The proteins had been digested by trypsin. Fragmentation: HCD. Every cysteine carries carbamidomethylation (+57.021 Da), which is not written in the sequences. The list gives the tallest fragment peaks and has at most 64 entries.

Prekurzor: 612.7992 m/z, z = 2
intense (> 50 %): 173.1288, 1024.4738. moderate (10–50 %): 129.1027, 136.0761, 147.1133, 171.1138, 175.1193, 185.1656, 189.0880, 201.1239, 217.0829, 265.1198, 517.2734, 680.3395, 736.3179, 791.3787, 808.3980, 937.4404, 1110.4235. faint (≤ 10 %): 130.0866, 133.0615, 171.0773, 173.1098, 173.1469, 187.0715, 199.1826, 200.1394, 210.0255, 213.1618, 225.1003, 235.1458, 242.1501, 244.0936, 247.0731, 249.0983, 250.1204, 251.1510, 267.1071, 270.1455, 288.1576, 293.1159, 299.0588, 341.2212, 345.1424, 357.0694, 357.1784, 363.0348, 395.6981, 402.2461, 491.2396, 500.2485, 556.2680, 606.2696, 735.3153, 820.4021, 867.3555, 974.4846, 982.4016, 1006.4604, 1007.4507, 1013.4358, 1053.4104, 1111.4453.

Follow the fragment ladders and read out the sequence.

Precursor m/z = 612.7992, charge = 2+, neutral mass = 1223.584 Da.

The y series goes from the C-terminus, and its starting value is water plus a proton (19.018):
y1 175.1193: +156.1015 = R
y3 402.2461: +227.1268 = a gap that fits A + R, or L/I + N, or Q + V (order open)
y4 517.2734: +115.0273 = D
y5 680.3395: +163.0661 = Y
y6 808.3980: +128.0585 = Q
y7 937.4404: +129.0424 = E
y8 1024.4738: +87.0334 = S
Subtracting the last y ion from MH+: 200.12 = a gap that fits L/I + S, or T + V (order open)

b fragments, read from the N-terminus, starting with one proton (1.007):
b2 201.1239: +200.1166 = a gap that fits L/I + S, or T + V (order open)
b3 288.1576: +87.0337 = S

From these steps alone: {200.1166}SEQYD{227.1268}R.

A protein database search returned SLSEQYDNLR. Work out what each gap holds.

Gap 200.1166 -> SL (200.116)
Gap 227.1268 -> NL (227.127)
The peptide's calculated mass is 1223.578 Da.

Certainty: high, 99%
Fragment annotation:
- Imm-Y, 136.0761
- a2, 173.1288
- y1, 175.1193
- SE-CO internal, 189.0880
- b2, 201.1239
- SE internal, 217.0829
- b3-H2O, 270.1455
- b3, 288.1576
- SEQ internal, 345.1424
- y6-H2O²⁺, 395.6981
- y3, 402.2461
- y4-NH3, 500.2485
- y4, 517.2734
- y5, 680.3395
- y6, 808.3980
- y7, 937.4404
- y8-H2O, 1006.4604
- y8-NH3, 1007.4507
- y8, 1024.4738